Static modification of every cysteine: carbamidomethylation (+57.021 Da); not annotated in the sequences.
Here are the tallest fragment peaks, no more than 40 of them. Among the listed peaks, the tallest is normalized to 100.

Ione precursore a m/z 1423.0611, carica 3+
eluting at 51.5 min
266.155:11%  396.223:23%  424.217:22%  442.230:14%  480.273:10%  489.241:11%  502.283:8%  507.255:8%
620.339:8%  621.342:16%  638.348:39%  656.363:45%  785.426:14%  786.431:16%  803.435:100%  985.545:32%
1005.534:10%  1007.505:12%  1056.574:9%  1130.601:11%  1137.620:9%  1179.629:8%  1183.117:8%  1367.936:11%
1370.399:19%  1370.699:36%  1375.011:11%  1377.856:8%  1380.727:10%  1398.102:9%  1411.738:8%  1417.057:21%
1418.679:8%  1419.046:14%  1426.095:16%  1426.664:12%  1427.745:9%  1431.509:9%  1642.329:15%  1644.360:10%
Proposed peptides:
- SAPSVTLFPPSTEELSTNKATVVCLINDFYPGSVNVVWK 60%
Neutral mass: 4266.161 Da
Matched peaks: b5-H2O at 424.217, b5 at 442.230, b7-H2O at 638.348, b7 at 656.363, b8-H2O at 785.426, b8 at 803.435, y9 at 985.545, y10-H2O at 1130.601, prec-H2O 3+ at 1417.057

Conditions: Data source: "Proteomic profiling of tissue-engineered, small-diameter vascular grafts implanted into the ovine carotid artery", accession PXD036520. The specimen is from Ovis aries. enzyme=trypsin. Instrument: timsTOF Pro.